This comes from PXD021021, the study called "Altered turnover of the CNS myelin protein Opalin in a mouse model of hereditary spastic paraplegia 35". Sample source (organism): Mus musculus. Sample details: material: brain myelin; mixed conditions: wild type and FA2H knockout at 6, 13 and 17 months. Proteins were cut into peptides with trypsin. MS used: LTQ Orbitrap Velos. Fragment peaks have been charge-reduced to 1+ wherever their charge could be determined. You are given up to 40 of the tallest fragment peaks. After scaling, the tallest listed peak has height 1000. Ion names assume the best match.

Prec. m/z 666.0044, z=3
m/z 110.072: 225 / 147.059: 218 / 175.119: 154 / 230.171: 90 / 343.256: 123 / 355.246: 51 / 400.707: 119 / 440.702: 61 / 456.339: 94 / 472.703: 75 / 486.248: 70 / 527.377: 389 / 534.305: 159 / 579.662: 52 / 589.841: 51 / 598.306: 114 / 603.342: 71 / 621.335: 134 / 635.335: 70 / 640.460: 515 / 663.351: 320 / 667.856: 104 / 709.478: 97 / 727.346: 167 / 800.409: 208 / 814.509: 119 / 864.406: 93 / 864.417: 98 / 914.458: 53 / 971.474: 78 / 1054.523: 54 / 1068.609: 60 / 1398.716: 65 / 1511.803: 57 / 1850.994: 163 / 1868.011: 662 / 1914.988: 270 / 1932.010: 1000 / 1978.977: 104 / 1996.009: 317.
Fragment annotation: 175.119 is y1 +R | 598.306 is y4 +LYM[+15.9949] | 727.346 is y5 +E | 864.406 is y6 +H | 343.256 is b1 +[+229.1629]-I | 456.339 is b2 +L | 527.377 is b3 +A | 640.460 is b4 +L | 814.509 is b5 +C[+71.0371] | 635.335 is b9^2+ | 1398.716 is b10 +E | 1511.803 is b11 +L | 534.305 is y4-64 | 663.351 is y5-64 | 800.409 is y6-64 | 971.474 is y8-64 | 1068.609 is b8-64 | 1996.009 is p | 110.072 is imm(H) | 230.171 is cleaved tag
Assignment: [+229.1629]-ILALC[+71.0371]M[+15.9949]GNHELYM[+15.9949]R (0.99)
PTMs: a TMT 6/10/11-plex tag on the N-terminus, propionamide on C5, oxidation on M6 and oxidation on M13
Elemental formula: C83[13C]4H143N22[15N]O24S3
Precursor mass error: -1.5 ppm
Bond coverage: 10 of 13
Measured neutral mass: 1994.991 Da